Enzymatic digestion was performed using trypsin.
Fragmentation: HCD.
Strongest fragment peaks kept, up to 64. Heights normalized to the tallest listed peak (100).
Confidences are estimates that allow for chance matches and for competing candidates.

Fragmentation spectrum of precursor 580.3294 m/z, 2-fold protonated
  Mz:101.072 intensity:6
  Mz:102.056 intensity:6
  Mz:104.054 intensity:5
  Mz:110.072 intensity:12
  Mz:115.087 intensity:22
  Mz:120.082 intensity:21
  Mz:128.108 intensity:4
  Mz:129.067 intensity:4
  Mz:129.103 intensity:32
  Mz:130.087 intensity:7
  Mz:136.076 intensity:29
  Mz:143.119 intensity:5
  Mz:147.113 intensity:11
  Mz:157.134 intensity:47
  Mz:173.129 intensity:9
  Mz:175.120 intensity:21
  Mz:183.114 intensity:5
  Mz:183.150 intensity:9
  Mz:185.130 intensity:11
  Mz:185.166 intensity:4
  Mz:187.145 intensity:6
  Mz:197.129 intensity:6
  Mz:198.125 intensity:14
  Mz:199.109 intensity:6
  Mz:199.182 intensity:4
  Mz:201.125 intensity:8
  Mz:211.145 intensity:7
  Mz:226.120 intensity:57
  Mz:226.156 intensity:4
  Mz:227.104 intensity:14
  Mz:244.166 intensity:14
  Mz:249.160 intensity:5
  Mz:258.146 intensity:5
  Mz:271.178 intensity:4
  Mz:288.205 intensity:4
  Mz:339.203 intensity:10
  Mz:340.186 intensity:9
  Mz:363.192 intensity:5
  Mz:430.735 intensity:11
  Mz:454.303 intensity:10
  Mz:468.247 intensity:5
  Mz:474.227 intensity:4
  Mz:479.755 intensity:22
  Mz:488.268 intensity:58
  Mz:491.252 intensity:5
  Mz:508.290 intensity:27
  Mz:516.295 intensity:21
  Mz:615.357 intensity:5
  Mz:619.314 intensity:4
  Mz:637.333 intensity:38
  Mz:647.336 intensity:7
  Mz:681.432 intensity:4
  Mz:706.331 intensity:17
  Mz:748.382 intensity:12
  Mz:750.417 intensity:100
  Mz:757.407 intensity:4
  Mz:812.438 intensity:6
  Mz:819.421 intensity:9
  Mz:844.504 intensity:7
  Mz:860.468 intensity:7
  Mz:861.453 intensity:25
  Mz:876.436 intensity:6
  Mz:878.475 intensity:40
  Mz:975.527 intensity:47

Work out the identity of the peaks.
101.07 (Imm-Q); 136.08 (Imm-Y); 157.13 (a(2)); 175.12 (y(1)); 183.15 (internal IP-CO); 185.13 (b(2)); 198.13 (internal PQ-CO); 211.15 (internal IP); 226.12 (internal PQ); 271.18 (y(2)-NH3); 288.21 (y(2)); 339.20 (internal IPQ); 468.25 (internal PQLQ[Deamidated]); 479.76 (y(8)-NH3(2+)); 488.27 (y(8)(2+)); 508.29 (y(4)); 637.33 (y(5)); 750.42 (y(6)); 861.45 (y(7)-NH3); 878.48 (y(7)); 975.53 (y(8))

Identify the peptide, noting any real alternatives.
AIPQLQ[Deamidated]GYLR [99%]
Likely also present: EKNPLMYLTGVQTDK, charge 3, m/z 579.64; its peaks: 147.11 (y(1)); 258.15 (b(2)); 363.19 (y(3)); 647.34 (y(6)); 748.38 (y(7)); 876.44 (b(7))